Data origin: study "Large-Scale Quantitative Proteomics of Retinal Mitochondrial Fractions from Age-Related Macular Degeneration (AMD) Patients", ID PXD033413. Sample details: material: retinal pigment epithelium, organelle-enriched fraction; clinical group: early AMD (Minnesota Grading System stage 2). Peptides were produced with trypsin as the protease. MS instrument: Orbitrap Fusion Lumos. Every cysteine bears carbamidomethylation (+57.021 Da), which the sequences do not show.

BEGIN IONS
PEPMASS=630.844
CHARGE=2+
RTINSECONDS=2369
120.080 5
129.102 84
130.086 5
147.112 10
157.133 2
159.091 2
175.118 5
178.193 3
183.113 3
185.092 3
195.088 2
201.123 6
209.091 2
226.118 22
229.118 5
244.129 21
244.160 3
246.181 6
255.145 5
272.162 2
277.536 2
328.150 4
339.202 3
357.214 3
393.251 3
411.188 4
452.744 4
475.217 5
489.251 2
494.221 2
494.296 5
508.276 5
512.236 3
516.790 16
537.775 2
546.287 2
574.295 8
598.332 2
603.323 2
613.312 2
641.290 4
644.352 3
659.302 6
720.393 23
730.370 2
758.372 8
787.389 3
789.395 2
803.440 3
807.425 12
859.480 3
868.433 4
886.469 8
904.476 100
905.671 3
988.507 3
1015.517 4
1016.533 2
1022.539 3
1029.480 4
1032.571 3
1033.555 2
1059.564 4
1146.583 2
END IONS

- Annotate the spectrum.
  {"120.080": "imm. F", "129.102": "y1-H2O", "130.086": "y1-NH3", "147.112": "y1", "185.092": "int(PS)", "201.123": "a2", "229.118": "b2", "244.129": "int(DK)", "246.181": "y2", "328.150": "int(PET)", "339.202": "b3-H2O", "357.214": "b3", "393.251": "y3", "411.188": "int(PSPE)", "452.744": "y8^2+", "475.217": "int(PETF)", "494.296": "y4", "508.276": "y9-NH3^2+", "512.236": "int(PSPET)", "516.790": "y9^2+", "659.302": "int(PSPETF)", "720.393": "y6", "807.425": "y7", "868.433": "b8", "886.469": "y8-H2O", "904.476": "y8", "1015.517": "b9", "1032.571": "y9"}

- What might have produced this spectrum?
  {"LDKPSPETFVK": "99%"}